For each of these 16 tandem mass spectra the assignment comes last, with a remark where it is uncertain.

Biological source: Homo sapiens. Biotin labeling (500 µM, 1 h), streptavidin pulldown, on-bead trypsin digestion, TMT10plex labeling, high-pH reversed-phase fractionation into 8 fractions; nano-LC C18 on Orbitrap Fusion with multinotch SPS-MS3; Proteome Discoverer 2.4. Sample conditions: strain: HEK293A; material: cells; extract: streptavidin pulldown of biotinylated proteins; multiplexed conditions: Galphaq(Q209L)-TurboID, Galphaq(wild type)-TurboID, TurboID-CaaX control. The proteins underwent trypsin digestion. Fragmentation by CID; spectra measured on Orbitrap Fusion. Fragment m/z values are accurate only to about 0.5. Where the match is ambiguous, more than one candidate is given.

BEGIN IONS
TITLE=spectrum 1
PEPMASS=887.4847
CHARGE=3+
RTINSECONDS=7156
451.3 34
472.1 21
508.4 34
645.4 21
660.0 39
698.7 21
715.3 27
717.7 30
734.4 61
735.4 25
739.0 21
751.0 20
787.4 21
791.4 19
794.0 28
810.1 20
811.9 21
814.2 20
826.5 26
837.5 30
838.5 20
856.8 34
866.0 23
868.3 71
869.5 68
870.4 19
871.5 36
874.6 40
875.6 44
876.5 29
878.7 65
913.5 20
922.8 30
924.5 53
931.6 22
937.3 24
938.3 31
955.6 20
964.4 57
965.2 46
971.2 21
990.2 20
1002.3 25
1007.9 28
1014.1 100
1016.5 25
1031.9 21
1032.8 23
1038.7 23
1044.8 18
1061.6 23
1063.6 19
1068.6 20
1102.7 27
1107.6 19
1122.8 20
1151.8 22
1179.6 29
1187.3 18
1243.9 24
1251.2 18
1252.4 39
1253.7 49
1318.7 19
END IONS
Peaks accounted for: 787.4 = y_7; 924.5 = y_8 +H; 1061.6 = y_9 +H; 1318.7 = y_12 +GAE; 660.0 = y_12^2; 874.6 = b_5; 931.6 = b_6 +G; 1002.3 = b_16^2; 1151.8 = b_19^2 +AVE; 1187.3 = b_20^2 +A; 1243.9 = b_21^2 +L; 913.5 = b_6-H2O
Putative peptide: (+304.21)-LLEVN(+0.98)GVALQGAEHHEAVEALR
Certainty: strong
Source protein: Protein scribble homolog (SCRIB, Q14160) | Position in protein: 780-801

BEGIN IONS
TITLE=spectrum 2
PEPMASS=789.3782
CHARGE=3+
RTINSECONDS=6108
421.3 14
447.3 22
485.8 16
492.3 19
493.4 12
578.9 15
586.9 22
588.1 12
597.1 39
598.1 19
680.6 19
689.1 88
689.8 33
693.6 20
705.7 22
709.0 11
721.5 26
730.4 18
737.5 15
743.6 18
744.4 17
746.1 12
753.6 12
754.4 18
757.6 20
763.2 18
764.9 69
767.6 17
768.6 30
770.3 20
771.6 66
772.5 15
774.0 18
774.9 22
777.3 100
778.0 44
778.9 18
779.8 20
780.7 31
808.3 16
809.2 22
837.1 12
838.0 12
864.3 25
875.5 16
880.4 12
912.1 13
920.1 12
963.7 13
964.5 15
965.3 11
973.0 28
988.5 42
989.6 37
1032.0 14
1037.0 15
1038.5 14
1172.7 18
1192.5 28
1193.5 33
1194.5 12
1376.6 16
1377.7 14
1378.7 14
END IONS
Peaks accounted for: 421.3 = y_3 +MDR; 492.3 = y_4 +A; 809.2 = y_7 +STQ(+0.98); 1193.5 = y_11; 597.1 = y_11^2; 689.1 = y_13^2 +PS; 447.3 = b_2 +(+304.21)-AA; 730.4 = b_4 +PW; 988.5 = b_7 +GSN; 1172.7 = b_9 +PS; 973.0 = b_17^2; 1038.5 = b_18^2 +M; 1194.5 = y_11 iso1
Putative peptide: (+304.21)-AAPWGSNPSPSAESTQ(+0.98)AMDR at M+1
Certainty: weak
Other candidates: (+304.21)-AAPWGSNPSPSAESTQAMDR at M+2 - very weak; (+304.21)-AAPWGSN(+0.98)PSPSAESTQAMDR at M+1 - very weak
Source protein: Dedicator of cytokinesis protein 7 (DOCK7, Q96N67) | Position in protein: 938-957

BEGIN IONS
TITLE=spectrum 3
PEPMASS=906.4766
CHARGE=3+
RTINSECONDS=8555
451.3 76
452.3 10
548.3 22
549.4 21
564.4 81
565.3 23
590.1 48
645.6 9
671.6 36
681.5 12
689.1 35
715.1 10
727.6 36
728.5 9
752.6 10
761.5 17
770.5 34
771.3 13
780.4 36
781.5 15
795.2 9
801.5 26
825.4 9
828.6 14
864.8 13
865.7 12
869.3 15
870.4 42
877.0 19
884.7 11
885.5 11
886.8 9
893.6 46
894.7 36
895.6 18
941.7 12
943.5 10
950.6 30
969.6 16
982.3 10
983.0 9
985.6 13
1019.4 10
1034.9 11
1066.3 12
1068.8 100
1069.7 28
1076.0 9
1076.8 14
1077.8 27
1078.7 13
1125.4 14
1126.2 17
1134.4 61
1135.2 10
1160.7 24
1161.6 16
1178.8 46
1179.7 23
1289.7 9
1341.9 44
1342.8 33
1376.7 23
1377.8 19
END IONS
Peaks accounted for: 451.3 = y_1 +K(+304.21); 564.4 = y_2 +L; 727.6 = y_3 +Y; 828.6 = y_4 +T; 1160.7 = y_7 +GDC(+57.02); 1289.7 = y_8 +E; 645.6 = y_8^2; 1376.7 = y_9 +S; 689.1 = y_9^2; 770.5 = y_10^2 +Y; 884.7 = y_12^2 +N(+0.98)L; 969.6 = y_14^2 +LG; 681.5 = b_3 +(+304.21)-TFQ; 780.4 = b_4 +V; 893.6 = b_5 +L; 950.6 = b_6 +G; 1178.8 = b_8 +N(+0.98)L; 1341.9 = b_9 +Y; 671.6 = b_9^2; 715.1 = b_10^2 +S; 1077.8 = b_16^2; 1134.4 = b_17^2 +L; 1068.8 = b_16-H2O^2; 452.3 = y_1 iso1; 565.3 = y_2 iso1; 728.5 = y_3 iso1; 781.5 = b_4 iso1; 1161.6 = y_7 iso1; 1179.7 = b_8 iso1; 1342.8 = b_9 iso1; 1377.8 = y_9 iso1
Putative peptide: (+304.21)-TFQVLGN(+0.98)LYSEGDC(+57.02)TYLK(+304.21)
Certainty: strong
Source protein: Methylcrotonoyl-CoA carboxylase subunit alpha, mitochondrial (MCCC1, Q96RQ3) | Position in protein: 582-599

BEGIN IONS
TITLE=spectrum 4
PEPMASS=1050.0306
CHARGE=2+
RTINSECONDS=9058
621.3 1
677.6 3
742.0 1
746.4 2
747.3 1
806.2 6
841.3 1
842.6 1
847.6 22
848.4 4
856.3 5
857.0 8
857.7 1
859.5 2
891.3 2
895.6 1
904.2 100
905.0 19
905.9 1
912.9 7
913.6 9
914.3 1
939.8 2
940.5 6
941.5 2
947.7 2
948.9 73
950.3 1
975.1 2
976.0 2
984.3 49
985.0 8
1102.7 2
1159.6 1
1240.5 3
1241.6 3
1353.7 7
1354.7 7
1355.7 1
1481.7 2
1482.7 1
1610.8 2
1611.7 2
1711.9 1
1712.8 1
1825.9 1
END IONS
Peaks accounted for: 746.4 = y_7; 940.5 = b_5; 1353.7 = b_8 +NWI; 1711.9 = b_11 +Q(+0.98)QT; 747.3 = y_7 iso1; 941.5 = b_5 iso1; 1354.7 = b_8 iso1; 1712.8 = b_11 iso1
Putative peptide: (+304.21)-VC(+57.02)NYVNWIQ(+0.98)QTIAAN
Certainty: moderate
Other candidates: (+304.21)-VC(+57.02)NYVNWIQQ(+0.98)TIAAN - very weak
Source protein: Trypsin (P00761) | Position in protein: 217-231

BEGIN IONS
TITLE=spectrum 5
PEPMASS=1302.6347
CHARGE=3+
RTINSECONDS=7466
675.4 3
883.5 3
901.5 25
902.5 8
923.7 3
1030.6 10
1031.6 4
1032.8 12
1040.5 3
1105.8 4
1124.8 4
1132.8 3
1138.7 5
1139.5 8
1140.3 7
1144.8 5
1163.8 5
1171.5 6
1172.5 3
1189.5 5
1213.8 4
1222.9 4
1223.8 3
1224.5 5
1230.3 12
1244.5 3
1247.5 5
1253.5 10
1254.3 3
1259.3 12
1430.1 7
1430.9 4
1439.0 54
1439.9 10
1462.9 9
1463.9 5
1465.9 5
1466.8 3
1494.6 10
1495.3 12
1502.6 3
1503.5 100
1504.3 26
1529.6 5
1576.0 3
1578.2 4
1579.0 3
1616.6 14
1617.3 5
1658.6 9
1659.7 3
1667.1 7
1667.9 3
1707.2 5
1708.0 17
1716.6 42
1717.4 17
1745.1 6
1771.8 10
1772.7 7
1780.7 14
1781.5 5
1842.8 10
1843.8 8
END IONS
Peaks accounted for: 675.4 = y_7; 901.5 = y_9 +PE; 1030.6 = y_10 +E; 1462.9 = y_11 +K(+304.21); 1576.0 = y_12 +L; 1032.8 = y_17^2; 1124.8 = y_19^2 +LA; 1040.5 = b_9; 1171.5 = b_10 +M; 1529.6 = b_13 +QTE; 1771.8 = b_15 +EL; 1842.8 = b_16 +A; 1439.0 = b_23^2; 1503.5 = b_24^2 +E; 1616.6 = b_26^2 +PE; 1716.6 = b_28^2 +TV; 1780.7 = b_30^2 +GA; 1230.3 = b_31^3 +Q; 1253.5 = y_21^2 or b_32-NH3^3; 1658.6 = b_14 or b_27-NH3^2; 902.5 = y_9 iso1; 1031.6 = y_10 iso1; 1172.5 = b_10 iso1; 1463.9 = y_11 iso1; 1772.7 = b_15 iso1; 1843.8 = b_16 iso1
Putative peptide: NHLSGEIC(+57.02)EMQTEELAGNSETLK(+304.21)EPETVGAQSI
Certainty: very strong
Source protein: Pericentriolar material 1 protein (PCM1, Q15154) | Position in protein: 1992-2024

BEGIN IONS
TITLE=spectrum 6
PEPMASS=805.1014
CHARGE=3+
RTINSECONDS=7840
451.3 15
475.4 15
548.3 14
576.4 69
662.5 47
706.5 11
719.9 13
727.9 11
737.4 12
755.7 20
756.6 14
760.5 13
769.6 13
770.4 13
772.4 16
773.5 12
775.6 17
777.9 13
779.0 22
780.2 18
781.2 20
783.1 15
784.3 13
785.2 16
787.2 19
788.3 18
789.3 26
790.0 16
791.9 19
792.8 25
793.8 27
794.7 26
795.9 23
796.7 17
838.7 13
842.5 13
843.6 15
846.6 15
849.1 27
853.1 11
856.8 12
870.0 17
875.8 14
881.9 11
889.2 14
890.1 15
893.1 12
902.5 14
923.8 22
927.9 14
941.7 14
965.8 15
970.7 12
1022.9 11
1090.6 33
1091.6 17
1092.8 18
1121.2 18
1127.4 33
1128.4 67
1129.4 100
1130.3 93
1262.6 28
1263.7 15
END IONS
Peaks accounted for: 902.5 = y_7; 1090.6 = y_9 +GM; 1262.6 = y_11 +GN(+0.98); 737.4 = b_1 +(+304.21)-K(+304.21); 475.4 = b_3^2 +IV; 576.4 = b_5^2 +SD; 662.5 = b_7^2 +GN(+0.98); 849.1 = b_11^2; 1091.6 = y_9 iso1; 1263.7 = y_11 iso1
Putative peptide: (+304.21)-K(+304.21)IVSDGN(+0.98)GMNAWVAWR
Certainty: weak

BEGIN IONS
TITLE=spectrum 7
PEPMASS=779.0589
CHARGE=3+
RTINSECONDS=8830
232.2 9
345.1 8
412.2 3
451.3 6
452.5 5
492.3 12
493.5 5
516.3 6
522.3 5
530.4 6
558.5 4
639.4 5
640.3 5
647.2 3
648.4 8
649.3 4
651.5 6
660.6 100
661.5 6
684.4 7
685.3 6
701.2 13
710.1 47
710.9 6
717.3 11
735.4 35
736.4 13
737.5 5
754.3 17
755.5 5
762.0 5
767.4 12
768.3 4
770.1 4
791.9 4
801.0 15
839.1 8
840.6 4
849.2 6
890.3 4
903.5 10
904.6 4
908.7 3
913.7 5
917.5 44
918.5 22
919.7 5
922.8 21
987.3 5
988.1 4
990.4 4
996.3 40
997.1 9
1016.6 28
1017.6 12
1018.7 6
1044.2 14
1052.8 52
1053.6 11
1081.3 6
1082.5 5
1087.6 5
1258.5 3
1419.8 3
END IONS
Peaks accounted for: 232.2 = y_2 +GR; 345.1 = y_3 +I; 492.3 = y_4 +F; 639.4 = y_5 +F; 754.3 = y_6 +D; 917.5 = y_7 +Y; 1016.6 = y_8 +V; 1087.6 = y_9 +A; 801.0 = y_15^2; 648.4 = b_3 +(+304.21)-N(+0.98)DL; 735.4 = b_4 +S; 903.5 = b_6 +PA; 990.4 = b_7 +S; 660.6 = b_11^2; 710.1 = b_12^2 +V; 922.8 = b_15^2 +YDF; 996.3 = b_16^2 +F; 1052.8 = b_17^2 +I; 1081.3 = b_18^2 +G; 651.5 = b_11-H2O^2; 717.3 = y_13^2 or b_4-H2O; 493.5 = y_4 iso1; 649.3 = b_3 iso1; 755.5 = y_6 iso1; 904.6 = b_6 iso1; 918.5 = y_7 iso1; 1017.6 = y_8 iso1
Putative peptide: (+304.21)-N(+0.98)DLSPASSGNAVYDFFIGR
Certainty: strong
Source protein: Delta(14)-sterol reductase LBR (LBR, Q14739) | Position in protein: 354-372

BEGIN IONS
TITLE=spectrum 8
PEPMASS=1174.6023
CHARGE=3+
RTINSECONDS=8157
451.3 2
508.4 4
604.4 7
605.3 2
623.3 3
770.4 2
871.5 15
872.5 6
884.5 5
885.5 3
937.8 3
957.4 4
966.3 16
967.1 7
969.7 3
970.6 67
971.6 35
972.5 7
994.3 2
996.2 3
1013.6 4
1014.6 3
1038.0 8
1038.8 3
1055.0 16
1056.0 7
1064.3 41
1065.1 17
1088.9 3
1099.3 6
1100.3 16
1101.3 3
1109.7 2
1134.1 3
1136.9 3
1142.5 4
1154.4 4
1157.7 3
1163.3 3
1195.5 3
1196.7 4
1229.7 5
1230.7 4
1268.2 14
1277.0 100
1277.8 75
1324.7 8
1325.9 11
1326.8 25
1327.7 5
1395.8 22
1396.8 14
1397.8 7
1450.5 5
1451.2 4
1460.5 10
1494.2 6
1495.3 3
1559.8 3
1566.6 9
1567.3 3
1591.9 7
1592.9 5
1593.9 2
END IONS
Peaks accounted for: 451.3 = y_1 +K(+304.21); 508.4 = y_2 +G; 623.3 = y_3 +D; 770.4 = y_4 +F; 884.5 = y_5 +N; 1013.6 = y_6 +E; 1229.7 = y_8 +SE; 966.3 = y_15^2; 1064.3 = y_17^2 +PV; 1277.0 = y_21^2; 1325.9 = y_22^2 +V; 604.4 = b_3 +(+304.21)-SPD; 871.5 = b_6 +PGI; 970.6 = b_7 +V; 1324.7 = b_10 +PQE; 1395.8 = b_11 +A; 1591.9 = b_13 +PV; 1055.0 = y_17-H2O^2; 872.5 = b_6 iso1; 885.5 = y_5 iso1; 971.6 = b_7 iso1; 1014.6 = y_6 iso1; 1230.7 = y_8 iso1; 1396.8 = b_11 iso1; 1592.9 = b_13 iso1
Putative peptide: (+304.21)-SPDPGIVPQEAPVGN(+0.98)SLSELSEENFDGK(+304.21)
Certainty: weak
Other candidates: (+304.21)-SPDPGIVPQEAPVGNSLSELSEEN(+0.98)FDGK(+304.21) - very weak

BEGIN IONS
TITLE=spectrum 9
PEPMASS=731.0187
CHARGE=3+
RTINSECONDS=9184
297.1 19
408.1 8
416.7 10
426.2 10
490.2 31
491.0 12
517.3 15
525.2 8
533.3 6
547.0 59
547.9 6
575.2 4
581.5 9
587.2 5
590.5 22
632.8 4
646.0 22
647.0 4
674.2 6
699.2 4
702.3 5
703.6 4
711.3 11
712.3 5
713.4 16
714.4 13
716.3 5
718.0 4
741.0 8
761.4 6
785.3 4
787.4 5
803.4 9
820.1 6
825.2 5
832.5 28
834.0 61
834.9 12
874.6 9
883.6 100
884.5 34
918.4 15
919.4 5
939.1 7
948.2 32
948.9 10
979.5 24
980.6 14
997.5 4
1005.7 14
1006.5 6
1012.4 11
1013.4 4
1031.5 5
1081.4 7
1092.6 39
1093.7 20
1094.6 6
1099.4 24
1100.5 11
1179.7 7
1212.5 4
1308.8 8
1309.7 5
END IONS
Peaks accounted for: 297.1 = y_2 +DY; 426.2 = y_3 +E; 525.2 = y_4 +V; 711.3 = y_5 +W; 1012.4 = y_8 +EN(+0.98)G; 1099.4 = y_9 +S; 1212.5 = y_10 +I; 533.3 = b_2 +(+304.21)-EV; 761.4 = b_4 +ID; 832.5 = b_5 +A; 416.7 = b_5^2; 979.5 = b_6 +F; 490.2 = b_6^2; 1092.6 = b_7 +I; 547.0 = b_7^2; 1179.7 = b_8 +S; 590.5 = b_8^2; 1308.8 = b_9 +E; 741.0 = b_11^2 +N(+0.98)G; 834.0 = b_12^2 +W; 883.6 = b_13^2 +V; 948.2 = b_14^2 +E; 1005.7 = b_15^2 +D; 408.1 = y_3-H2O; 1081.4 = y_9-H2O; 581.5 = b_8-H2O^2; 646.0 = b_9-H2O^2; 874.6 = b_13-H2O^2; 939.1 = b_14-H2O^2; 980.6 = b_6 iso1; 1013.4 = y_8 iso1; 1093.7 = b_7 iso1; 1100.5 = y_9 iso1; 1309.7 = b_9 iso1
Putative peptide: (+304.21)-EVIDAFISEN(+0.98)GWVEDY
Certainty: moderate

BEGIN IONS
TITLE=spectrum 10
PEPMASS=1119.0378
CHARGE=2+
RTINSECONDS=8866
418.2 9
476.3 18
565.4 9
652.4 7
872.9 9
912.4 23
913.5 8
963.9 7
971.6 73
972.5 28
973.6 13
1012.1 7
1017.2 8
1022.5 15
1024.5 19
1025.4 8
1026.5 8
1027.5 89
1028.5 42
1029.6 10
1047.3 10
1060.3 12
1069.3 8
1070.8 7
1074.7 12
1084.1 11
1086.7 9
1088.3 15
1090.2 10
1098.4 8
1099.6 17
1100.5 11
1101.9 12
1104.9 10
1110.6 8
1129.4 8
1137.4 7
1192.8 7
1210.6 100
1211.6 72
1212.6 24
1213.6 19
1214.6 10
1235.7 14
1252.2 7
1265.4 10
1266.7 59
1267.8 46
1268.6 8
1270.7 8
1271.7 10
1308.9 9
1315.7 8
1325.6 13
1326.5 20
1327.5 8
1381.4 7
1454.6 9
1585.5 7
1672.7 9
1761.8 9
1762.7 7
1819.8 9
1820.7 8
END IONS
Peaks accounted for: 476.3 = y_4; 1024.5 = y_10; 1210.6 = y_11 +W; 1325.6 = y_12 +N(+0.98); 1454.6 = y_13 +E; 1672.7 = y_15 +SM; 1819.8 = y_16 +F; 418.2 = b_1 +(+304.21)-L; 565.4 = b_2 +F; 652.4 = b_3 +S; 912.4 = b_5 +ME; 1027.5 = b_6 +N(+0.98); 1213.6 = b_7 +W; 1270.7 = b_8 +G; 1761.8 = b_13; 913.5 = b_5 iso1; 1025.4 = y_10 iso1; 1028.5 = b_6 iso1; 1211.6 = y_11 iso1; 1214.6 = b_7 iso1; 1762.7 = b_13 iso1; 1820.7 = y_16 iso1
Putative peptide: (+304.21)-LFSMEN(+0.98)WGGATFDVAMR
Certainty: very strong
Source protein: Pyruvate carboxylase, mitochondrial (PC, P11498) | Position in protein: 601-617

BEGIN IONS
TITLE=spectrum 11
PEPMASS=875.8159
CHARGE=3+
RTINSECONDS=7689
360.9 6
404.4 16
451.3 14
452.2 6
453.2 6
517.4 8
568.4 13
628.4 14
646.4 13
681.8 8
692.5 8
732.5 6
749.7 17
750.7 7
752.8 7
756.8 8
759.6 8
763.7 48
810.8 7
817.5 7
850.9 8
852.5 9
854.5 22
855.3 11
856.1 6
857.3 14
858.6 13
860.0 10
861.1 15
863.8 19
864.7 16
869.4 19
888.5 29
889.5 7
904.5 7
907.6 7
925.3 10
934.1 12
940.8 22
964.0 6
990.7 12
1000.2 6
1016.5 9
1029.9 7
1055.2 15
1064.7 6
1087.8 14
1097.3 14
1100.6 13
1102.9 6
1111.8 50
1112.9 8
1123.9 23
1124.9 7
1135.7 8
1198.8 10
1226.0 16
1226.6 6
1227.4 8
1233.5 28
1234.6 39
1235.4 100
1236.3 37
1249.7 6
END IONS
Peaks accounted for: 451.3 = y_1 +K(+304.21); 360.9 = y_3^2 +LR; 1064.7 = y_6 +TNE; 1135.7 = y_7 +A; 568.4 = y_7^2; 763.7 = y_10^2 +NFE; 869.4 = y_12^2 +PN(+0.98); 934.1 = y_13^2 +E; 990.7 = y_14^2 +L; 1055.2 = y_15^2 +E; 1111.8 = y_16^2 +L; 404.4 = b_1 +(+304.21)-V; 517.4 = b_2 +L; 646.4 = b_3 +E; 759.6 = b_4 +L; 888.5 = b_5 +E; 1100.6 = b_7 +PN(+0.98); 628.4 = b_3-H2O; 452.2 = y_1 iso1; 889.5 = b_5 iso1
Putative peptide: (+304.21)-VLELEPN(+0.98)NFEATNELRK(+304.21)
Certainty: strong
Source protein: RNA polymerase II-associated protein 3 (RPAP3, Q9H6T3) | Position in protein: 227-243

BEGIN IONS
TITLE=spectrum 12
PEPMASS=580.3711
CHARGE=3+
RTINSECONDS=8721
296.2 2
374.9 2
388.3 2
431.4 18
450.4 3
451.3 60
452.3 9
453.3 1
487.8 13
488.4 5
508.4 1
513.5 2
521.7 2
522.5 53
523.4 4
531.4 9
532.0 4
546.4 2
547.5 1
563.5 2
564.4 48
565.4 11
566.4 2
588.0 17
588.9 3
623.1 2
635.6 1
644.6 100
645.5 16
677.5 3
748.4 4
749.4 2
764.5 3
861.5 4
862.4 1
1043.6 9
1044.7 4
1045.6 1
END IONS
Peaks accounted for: 451.3 = y_1 +K(+304.21); 564.4 = y_2 +L; 677.5 = y_3 +L; 764.5 = y_4 +S; 748.4 = b_4; 861.5 = b_5 +I; 431.4 = b_5^2; 487.8 = b_6^2 +L; 531.4 = b_7^2 +S; 588.0 = b_8^2 +L; 644.6 = b_9^2 +L; 546.4 = y_2-H2O; 1043.6 = b_7-H2O; 522.5 = b_7-H2O^2; 452.3 = y_1 iso1; 547.5 = y_2-H2O iso1; 565.4 = y_2 iso1; 749.4 = b_4 iso1; 862.4 = b_5 iso1; 1044.7 = b_7-H2O iso1
Putative peptide: (+304.21)-SQLDILSLLK(+304.21) at M+1
Certainty: very strong
Source protein: Histone-lysine N-methyltransferase 2D (KMT2D, O14686) | Position in protein: 4871-4880

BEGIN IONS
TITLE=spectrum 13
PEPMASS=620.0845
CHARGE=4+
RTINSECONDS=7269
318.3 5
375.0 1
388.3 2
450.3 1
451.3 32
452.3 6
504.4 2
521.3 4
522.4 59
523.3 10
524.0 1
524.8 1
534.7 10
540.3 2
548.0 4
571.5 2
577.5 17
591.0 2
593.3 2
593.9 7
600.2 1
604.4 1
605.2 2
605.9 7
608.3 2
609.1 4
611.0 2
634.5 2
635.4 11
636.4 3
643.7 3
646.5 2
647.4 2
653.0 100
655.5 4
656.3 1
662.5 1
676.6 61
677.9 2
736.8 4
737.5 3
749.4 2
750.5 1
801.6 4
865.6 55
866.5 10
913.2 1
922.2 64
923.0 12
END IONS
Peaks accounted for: 451.3 = y_1 +K(+304.21); 522.4 = y_2 +A; 635.4 = y_3 +I; 591.0 = b_7^2; 655.5 = b_8^2 +E; 736.8 = b_9^2 +Y; 801.6 = b_10^2 +E; 922.2 = b_12^2 +QL; 452.3 = y_1 iso1; 523.3 = y_2 iso1; 636.4 = y_3 iso1
Putative peptide: (+304.21)-TLN(+0.98)DM(+15.99)RQEYEQLIAK(+304.21)
Certainty: strong
Other candidates: (+304.21)-TLNDM(+15.99)RQ(+0.98)EYEQLIAK(+304.21) - very weak
Source protein: Keratin, type I cytoskeletal 9 (KRT9, P35527) | Position in protein: 322-336

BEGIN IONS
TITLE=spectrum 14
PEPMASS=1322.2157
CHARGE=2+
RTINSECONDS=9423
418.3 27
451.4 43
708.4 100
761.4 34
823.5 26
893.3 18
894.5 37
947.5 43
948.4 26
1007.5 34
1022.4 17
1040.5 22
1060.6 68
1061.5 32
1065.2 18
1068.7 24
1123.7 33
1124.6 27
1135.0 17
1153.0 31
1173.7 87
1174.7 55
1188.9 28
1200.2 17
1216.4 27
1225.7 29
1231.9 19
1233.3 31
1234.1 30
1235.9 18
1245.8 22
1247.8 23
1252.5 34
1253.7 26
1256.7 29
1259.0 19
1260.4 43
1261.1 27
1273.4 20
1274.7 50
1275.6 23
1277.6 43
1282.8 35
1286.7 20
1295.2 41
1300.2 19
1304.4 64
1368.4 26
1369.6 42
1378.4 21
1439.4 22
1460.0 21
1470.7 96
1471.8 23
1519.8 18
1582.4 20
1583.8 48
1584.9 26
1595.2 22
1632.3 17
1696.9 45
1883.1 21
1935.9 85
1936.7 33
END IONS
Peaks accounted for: 451.4 = y_1 +K(+304.21); 708.4 = y_3 +AW; 823.5 = y_4 +N(+0.98); 894.5 = y_5 +A; 1124.6 = y_7 +TE; 1225.7 = y_8 +T; 1282.8 = y_9 +G; 1369.6 = y_10 +S; 1470.7 = y_11 +T; 1583.8 = y_12 +L; 1696.9 = y_13 +L; 1883.1 = y_14 +W; 418.3 = b_1 +(+304.21)-I; 761.4 = b_4 +NTQ; 947.5 = b_5 +W; 1060.6 = b_6 +L; 1173.7 = b_7 +L; 1274.7 = b_8 +T; 1519.8 = b_11 +SGT; 1935.9 = b_15; 1256.7 = b_8-H2O; 948.4 = b_5 iso1; 1061.5 = b_6 iso1; 1174.7 = b_7 iso1; 1275.6 = b_8 iso1; 1471.8 = y_11 iso1; 1584.9 = y_12 iso1
Putative peptide: (+304.21)-INTQWLLTSGTTEAN(+0.98)AWK(+304.21)
Certainty: very strong
Source protein: Streptavidin (P22629) | Position in protein: 128-145

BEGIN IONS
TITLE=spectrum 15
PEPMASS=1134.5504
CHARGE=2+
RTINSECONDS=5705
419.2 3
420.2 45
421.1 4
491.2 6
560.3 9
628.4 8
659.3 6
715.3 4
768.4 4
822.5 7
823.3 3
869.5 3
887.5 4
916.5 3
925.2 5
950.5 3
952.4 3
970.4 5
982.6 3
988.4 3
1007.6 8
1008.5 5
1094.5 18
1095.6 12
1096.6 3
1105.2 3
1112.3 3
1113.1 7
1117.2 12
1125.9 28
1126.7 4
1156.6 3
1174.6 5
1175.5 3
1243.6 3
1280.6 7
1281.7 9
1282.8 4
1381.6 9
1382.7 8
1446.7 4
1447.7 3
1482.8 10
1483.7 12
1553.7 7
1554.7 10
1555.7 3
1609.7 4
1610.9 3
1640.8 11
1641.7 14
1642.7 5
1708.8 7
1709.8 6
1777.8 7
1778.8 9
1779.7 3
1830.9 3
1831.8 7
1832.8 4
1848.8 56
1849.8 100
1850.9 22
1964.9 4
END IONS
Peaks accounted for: 560.3 = y_6; 659.3 = y_7 +V; 822.5 = y_8 +Y; 950.5 = y_9 +Q; 1007.6 = y_10 +G; 1094.5 = y_11 +S; 1280.6 = y_12 +W; 1381.6 = y_13 +T; 1482.8 = y_14 +T; 1553.7 = y_15 +A; 1640.8 = y_16 +S; 1777.8 = y_17 +H; 1848.8 = y_18 +A; 420.2 = b_1 +(+304.21)-N(+0.98); 491.2 = b_2 +A; 628.4 = b_3 +H; 715.3 = b_4 +S; 887.5 = b_6 +AT; 988.4 = b_7 +T; 1174.6 = b_8 +W; 1446.7 = b_11 +SGQ; 1609.7 = b_12 +Y; 1708.8 = b_13 +V; 1830.9 = y_18-H2O; 1831.8 = y_18-NH3; 768.4 = b_5-H2O; 869.5 = b_6-H2O; 970.4 = b_7-H2O; 1156.6 = b_8-H2O; 1243.6 = b_9-H2O; 1125.9 = prec-H2O^2; 421.1 = b_1 iso1; 823.3 = y_8 iso1; 1008.5 = y_10 iso1; 1095.6 = y_11 iso1; 1175.5 = b_8 iso1; 1382.7 = y_13 iso1; 1447.7 = b_11 iso1; 1641.7 = y_16 iso1; 1709.8 = b_13 iso1; 1832.8 = y_18-NH3 iso1
Putative peptide: (+304.21)-N(+0.98)AHSATTWSGQYVGGAEAR
Certainty: very strong
Source protein: Streptavidin (P22629) | Position in protein: 109-127

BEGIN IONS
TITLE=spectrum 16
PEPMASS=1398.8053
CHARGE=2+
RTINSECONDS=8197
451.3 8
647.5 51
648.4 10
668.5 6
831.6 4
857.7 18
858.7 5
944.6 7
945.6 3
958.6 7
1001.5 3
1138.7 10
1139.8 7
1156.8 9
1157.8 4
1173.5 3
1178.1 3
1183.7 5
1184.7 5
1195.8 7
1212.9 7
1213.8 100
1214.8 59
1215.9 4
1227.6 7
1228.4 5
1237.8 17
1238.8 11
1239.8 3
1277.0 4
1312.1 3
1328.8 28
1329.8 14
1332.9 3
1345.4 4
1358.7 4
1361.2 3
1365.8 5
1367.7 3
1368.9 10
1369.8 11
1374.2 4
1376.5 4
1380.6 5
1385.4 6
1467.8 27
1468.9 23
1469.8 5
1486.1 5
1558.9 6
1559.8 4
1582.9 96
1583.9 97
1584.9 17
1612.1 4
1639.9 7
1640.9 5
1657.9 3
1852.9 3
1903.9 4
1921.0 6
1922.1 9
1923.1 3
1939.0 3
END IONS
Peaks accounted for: 451.3 = y_1 +K(+304.21); 647.5 = y_3 +PV; 857.7 = y_5 +PI; 958.6 = y_6 +T; 1156.8 = y_8 +PT; 1213.8 = y_9 +G; 1328.8 = y_10 +N(+0.98); 1558.9 = y_12 +MV; 1657.9 = y_13 +V; 668.5 = b_3 +(+304.21)-LLH; 831.6 = b_4 +Y; 944.6 = b_5 +L; 1001.5 = b_6 +G; 1138.7 = b_7 +H; 1237.8 = b_8 +V; 1368.9 = b_9 +M; 1467.8 = b_10 +V; 1582.9 = b_11 +N(+0.98); 1639.9 = b_12 +G; 1939.0 = b_15 +PTT; 1195.8 = y_9-H2O; 1921.0 = b_15-H2O; 1922.1 = b_15-NH3; 648.4 = y_3 iso1; 858.7 = y_5 iso1; 945.6 = b_5 iso1; 1157.8 = y_8 iso1; 1214.8 = y_9 iso1; 1238.8 = b_8 iso1; 1329.8 = y_10 iso1; 1369.8 = b_9 iso1; 1468.9 = b_10 iso1; 1559.8 = y_12 iso1; 1583.9 = b_11 iso1; 1923.1 = b_15-NH3 iso1
Putative peptide: (+304.21)-LLHYLGHVMVN(+0.98)GPTTPIPVK(+304.21) at M+1
Certainty: strong
Source protein: Pyruvate carboxylase, mitochondrial (PC, P11498) | Position in protein: 500-519